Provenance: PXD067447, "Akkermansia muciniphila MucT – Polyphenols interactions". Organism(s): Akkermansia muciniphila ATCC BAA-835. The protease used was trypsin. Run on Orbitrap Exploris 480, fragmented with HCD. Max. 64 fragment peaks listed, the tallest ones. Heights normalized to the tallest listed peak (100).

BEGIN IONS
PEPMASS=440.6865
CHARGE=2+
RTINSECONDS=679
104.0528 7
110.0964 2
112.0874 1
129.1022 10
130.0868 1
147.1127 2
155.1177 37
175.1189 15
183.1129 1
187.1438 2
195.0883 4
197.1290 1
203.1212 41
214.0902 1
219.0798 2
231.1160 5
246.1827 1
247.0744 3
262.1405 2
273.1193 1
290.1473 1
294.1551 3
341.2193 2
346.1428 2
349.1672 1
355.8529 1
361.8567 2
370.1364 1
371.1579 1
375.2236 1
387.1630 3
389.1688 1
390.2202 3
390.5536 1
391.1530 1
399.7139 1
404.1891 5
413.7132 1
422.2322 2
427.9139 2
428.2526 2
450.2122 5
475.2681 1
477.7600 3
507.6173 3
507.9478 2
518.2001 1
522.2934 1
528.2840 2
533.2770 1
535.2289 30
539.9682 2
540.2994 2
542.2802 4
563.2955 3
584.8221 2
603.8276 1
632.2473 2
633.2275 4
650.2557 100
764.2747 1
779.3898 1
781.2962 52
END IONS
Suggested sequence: VMDMNDR, high
Elemental formula: C33H57N11O13S2; Backbone bonds with an ion: 6 of 6; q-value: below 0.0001; Residues whose order the peaks leave open: none
Ion assignments:
* 104.0528 = Imm-M
* 112.0874 = Imm-R-NH3
* 175.1189 = y_1
* 203.1212 = a_2
* 219.0798 = internal MD-CO
* 231.1160 = b_2
* 247.0744 = internal MD
* 273.1193 = y_2-NH3
* 290.1473 = y_2
* 346.1428 = b_3
* 387.1630 = y_3-NH3
* 391.1530 = y_6(2+)
* 404.1891 = y_3
* 518.2001 = y_4-NH3
* 535.2289 = y_4
* 632.2473 = y_5-H2O
* 633.2275 = y_5-NH3
* 650.2557 = y_5
* 764.2747 = y_6-NH3
* 781.2962 = y_6